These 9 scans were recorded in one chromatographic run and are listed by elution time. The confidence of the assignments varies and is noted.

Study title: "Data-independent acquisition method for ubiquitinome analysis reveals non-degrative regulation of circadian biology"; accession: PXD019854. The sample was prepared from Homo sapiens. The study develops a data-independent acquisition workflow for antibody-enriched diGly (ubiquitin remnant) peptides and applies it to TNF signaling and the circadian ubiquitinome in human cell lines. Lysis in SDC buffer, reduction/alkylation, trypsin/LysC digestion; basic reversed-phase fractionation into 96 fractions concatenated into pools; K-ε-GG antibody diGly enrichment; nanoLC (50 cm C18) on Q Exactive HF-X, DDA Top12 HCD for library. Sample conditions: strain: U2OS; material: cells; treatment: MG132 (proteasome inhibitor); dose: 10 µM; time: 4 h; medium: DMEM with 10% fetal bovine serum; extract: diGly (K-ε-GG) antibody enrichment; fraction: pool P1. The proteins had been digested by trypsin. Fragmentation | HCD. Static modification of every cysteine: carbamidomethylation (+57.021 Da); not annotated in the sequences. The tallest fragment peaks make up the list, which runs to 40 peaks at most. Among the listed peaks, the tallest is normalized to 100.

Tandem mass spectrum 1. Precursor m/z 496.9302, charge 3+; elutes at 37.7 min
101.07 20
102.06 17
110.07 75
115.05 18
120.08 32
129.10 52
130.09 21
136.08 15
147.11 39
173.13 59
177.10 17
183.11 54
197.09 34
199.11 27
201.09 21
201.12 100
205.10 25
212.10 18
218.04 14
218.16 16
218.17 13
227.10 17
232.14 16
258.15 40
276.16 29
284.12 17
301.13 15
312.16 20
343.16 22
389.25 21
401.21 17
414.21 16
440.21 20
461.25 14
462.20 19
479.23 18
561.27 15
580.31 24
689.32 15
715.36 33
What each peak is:
immonium Q: 101.07
a1: 102.06
y1-H2O: 129.10
y1-NH3: 130.09
y1: 147.11
a2: 201.12
internal PEG: 284.12
b3-H2O: 312.16
y2: 389.25
y9^2: 580.31
Top hit: EVTPEGLQM(ox)VK(gg)K, 90%
Chemical formula: C63H109N17O22S; Calculated monoisotopic mass: 1487.7654 Da; Mass error: +2.3 ppm; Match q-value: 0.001; Taxon: Homo sapiens; Residues whose order the peaks leave open: E1-T3, P4-V10

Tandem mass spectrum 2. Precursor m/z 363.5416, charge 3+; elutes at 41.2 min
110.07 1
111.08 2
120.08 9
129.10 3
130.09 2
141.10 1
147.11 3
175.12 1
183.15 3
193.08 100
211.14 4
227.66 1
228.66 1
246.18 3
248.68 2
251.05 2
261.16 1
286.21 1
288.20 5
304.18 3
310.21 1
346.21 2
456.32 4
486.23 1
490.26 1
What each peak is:
immonium F: 120.08
y1-H2O: 129.10
y1-NH3: 130.09
y1: 147.11
y4^2: 228.66
y2: 246.18
y4: 456.32
b3: 486.23
Top hit: K(gg)QDFPLVK, 90%
Chemical formula: C50H81N13O14; Calculated monoisotopic mass: 1087.6026 Da; Mass error: +0.3 ppm; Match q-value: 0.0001; Taxon: Homo sapiens; Residues whose order the peaks leave open: K1-D3, P5-L6

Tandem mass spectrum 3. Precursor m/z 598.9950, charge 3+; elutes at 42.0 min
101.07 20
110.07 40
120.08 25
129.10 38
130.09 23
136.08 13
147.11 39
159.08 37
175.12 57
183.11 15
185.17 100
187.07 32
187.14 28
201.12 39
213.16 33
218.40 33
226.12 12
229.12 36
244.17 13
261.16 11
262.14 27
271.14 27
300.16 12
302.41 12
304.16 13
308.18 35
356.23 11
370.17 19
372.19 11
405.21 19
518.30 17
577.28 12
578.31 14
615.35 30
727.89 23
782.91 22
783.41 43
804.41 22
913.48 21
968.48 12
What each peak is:
immonium Q: 101.07
immonium H: 110.07
y1-H2O: 129.10
y1-NH3: 130.09
y1: 147.11
a2: 185.17
b2: 213.16
y2: 262.14
y5: 577.28
y12^2: 727.89
y13-H2O^2: 782.91
y13-NH3^2: 783.41
y7: 804.41
Top hit: VLQK(gg)ATHVVQSEVDK, 90%
Chemical formula: C77H131N23O26; Calculated monoisotopic mass: 1793.9636 Da; Mass error: -0.2 ppm; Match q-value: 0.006; Taxon: Homo sapiens; Residues whose order the peaks leave open: V1-L2, K4-V8, V9-Q10, S11-V13

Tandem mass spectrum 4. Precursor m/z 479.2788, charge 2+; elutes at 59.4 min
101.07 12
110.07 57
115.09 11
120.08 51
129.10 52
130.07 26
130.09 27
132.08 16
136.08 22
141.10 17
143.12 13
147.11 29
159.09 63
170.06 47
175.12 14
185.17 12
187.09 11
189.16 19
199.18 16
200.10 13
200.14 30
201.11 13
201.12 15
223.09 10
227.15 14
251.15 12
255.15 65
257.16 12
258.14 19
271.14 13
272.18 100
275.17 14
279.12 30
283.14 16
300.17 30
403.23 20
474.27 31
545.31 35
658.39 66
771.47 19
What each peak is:
immonium Q: 101.07
y1-H2O: 129.10
y1-NH3: 130.09
y1: 147.11
immonium W: 159.09
internal AQ: 200.10
y2-H2O: 257.16
y2-NH3: 258.14
internal AAGA: 271.14
a2: 272.18
y2: 275.17
b2: 300.17
y4: 403.23
y5: 474.27
y6: 545.31
y7: 658.39
y8: 771.47
Top hit: WLLAAGAQK, 99%
Chemical formula: C45H72N12O11; Calculated monoisotopic mass: 956.5444 Da; Mass error: -1.4 ppm; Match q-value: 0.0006; Taxon: Homo sapiens; Residues whose order the peaks leave open: G6-A7

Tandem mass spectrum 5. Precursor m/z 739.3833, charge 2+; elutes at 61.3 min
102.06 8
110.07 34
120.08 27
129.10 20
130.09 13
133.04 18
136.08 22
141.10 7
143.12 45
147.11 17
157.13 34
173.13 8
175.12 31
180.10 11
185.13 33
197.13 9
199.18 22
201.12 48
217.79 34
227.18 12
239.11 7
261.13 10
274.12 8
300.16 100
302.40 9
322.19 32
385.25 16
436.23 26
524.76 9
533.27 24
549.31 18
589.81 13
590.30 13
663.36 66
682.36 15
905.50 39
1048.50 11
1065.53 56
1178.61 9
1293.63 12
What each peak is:
immonium F: 120.08
immonium C(cam): 133.04
a2: 157.13
y1: 175.12
b2: 185.13
internal IC: 274.12
b3: 300.16
y2: 322.19
y3: 436.23
y7-NH3^2: 524.76
y7^2: 533.27
y4: 549.31
y8^2: 589.81
y5: 663.36
y6: 905.50
y7-NH3: 1048.50
y7: 1065.53
y8: 1178.61
y9: 1293.63
Top hit: LADICK(gg)NLNFR, 99%
Chemical formula: C63H104N20O19S; Calculated monoisotopic mass: 1476.7507 Da; Mass error: +0.9 ppm; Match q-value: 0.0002; Taxon: Homo sapiens; Residues whose order the peaks leave open: L1-A2

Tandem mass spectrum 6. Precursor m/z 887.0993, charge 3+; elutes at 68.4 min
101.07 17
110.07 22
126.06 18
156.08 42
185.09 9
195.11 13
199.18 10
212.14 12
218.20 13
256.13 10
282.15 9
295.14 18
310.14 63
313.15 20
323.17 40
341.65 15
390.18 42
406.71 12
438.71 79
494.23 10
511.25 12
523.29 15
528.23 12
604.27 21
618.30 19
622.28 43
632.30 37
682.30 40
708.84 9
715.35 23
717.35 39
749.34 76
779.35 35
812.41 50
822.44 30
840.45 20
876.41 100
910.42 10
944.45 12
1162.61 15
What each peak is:
immonium Q: 101.07
immonium H: 110.07
y1: 156.08
internal PS: 185.09
internal PP: 195.11
internal GPT: 256.13
internal PSQ-H2O: 295.14
internal PPD: 310.14
internal PSQ: 313.15
internal PPQ: 323.17
y6^2: 341.65
y7^2: 390.18
y8-CH4SO^2: 406.71
y8^2: 438.71
y9-NH3^2: 494.23
b6-H2O: 523.29
y4: 528.23
y6-CH4SO: 618.30
internal PPDPSQ: 622.28
internal PPQPPD: 632.30
y6: 682.30
y7-CH4SO: 715.35
y14-CH4SO^2: 717.35
y14^2: 749.34
y7: 779.35
y8-CH4SO: 812.41
b9-H2O: 822.44
b9: 840.45
y8: 876.41
y17^2: 910.42
b12: 1162.61
Top hit: ATLGPTPTTPPQPPDPSQPPPGPM(ox)QH, 90%
Chemical formula: C117H179N31O38S; Calculated monoisotopic mass: 2658.2748 Da; Mass error: +0.5 ppm; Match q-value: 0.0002; Taxon: Homo sapiens; Residues whose order the peaks leave open: A1-T9, P10-Q12, P13-Q18, P21-G22, P23-Q25

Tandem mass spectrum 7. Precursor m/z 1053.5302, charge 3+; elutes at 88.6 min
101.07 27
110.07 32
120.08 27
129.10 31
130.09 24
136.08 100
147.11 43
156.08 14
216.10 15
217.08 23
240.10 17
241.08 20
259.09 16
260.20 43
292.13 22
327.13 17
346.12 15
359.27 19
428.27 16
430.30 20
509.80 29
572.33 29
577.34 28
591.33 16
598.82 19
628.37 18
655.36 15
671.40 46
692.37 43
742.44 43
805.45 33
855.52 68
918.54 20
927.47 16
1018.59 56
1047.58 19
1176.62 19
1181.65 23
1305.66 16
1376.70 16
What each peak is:
immonium Q: 101.07
immonium H: 110.07
y1-H2O: 129.10
y1-NH3: 130.09
immonium Y: 136.08
y1: 147.11
internal QS: 216.10
internal SE: 217.08
internal EE-H2O: 241.08
internal EE: 259.09
y2: 260.20
internal YQ: 292.13
internal SEE: 346.12
y3: 359.27
b8^2: 428.27
y4: 430.30
b9^2: 509.80
b5: 572.33
y5: 577.34
b10^2: 591.33
y6-CH4SO: 628.37
b11^2: 655.36
b6: 671.40
y6: 692.37
b7: 742.44
y7: 805.45
b8: 855.52
y8: 918.54
b16^2: 927.47
b9: 1018.59
y9: 1047.58
y10: 1176.62
b10: 1181.65
y11: 1305.66
y12: 1376.70
Top hit: LAHHLVALYYQSEEQAEEELLDM(ox)AVLK, 99%
Chemical formula: C141H220N34O46S; Calculated monoisotopic mass: 3157.5642 Da; Mass error: +1.5 ppm; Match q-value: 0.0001; Taxon: Homo sapiens; Residues whose order the peaks leave open: L1-L5, S12-Q15

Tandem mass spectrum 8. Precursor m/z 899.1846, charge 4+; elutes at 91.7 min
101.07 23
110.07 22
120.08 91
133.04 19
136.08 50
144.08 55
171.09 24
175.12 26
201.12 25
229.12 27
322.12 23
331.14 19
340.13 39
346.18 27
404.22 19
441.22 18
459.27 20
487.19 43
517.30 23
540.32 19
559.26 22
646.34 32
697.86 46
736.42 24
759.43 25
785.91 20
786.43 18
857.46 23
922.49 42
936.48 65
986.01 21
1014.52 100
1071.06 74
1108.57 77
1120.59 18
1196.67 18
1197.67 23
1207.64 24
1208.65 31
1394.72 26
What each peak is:
immonium Q: 101.07
immonium H: 110.07
immonium Y: 136.08
y1: 175.12
y3: 441.22
b7: 540.32
y11^2: 697.86
y11: 1394.72
Top hit: IAGGAAVSDSSSTSMNVYSLSVDPNTWQTLLHER, 60%

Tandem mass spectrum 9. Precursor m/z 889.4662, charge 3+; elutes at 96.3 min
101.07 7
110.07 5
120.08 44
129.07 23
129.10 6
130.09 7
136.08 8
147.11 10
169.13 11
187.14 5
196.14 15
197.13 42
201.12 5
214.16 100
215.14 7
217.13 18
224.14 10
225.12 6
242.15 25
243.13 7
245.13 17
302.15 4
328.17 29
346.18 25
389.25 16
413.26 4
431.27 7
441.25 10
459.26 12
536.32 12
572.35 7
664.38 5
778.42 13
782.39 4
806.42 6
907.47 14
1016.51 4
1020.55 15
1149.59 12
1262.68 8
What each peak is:
a1: 101.07
immonium F: 120.08
y1-H2O: 129.10
y1-NH3: 130.09
y1: 147.11
internal TI-CO: 187.14
internal TI-H2O: 197.13
internal LS: 201.12
a2: 214.16
internal TI: 215.14
internal PF-CO: 217.13
b2-H2O: 224.14
b2-NH3: 225.12
b2: 242.15
internal LE: 243.13
internal PF: 245.13
internal PFT-H2O: 328.17
internal PFT: 346.18
y2: 389.25
internal IPFT: 459.26
y3: 536.32
internal PFTIL: 572.35
y4: 664.38
y5: 778.42
y6: 907.47
y7: 1020.55
y8: 1149.59
y9: 1262.68
Top hit: QIPFTILSGDQGFLELENQFK(gg)K, 90%
Chemical formula: C122H188N30O37; Calculated monoisotopic mass: 2665.3752 Da; Mass error: +0.6 ppm; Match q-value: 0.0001; Taxon: Homo sapiens; Residues whose order the peaks leave open: Q1-I2, P3-F13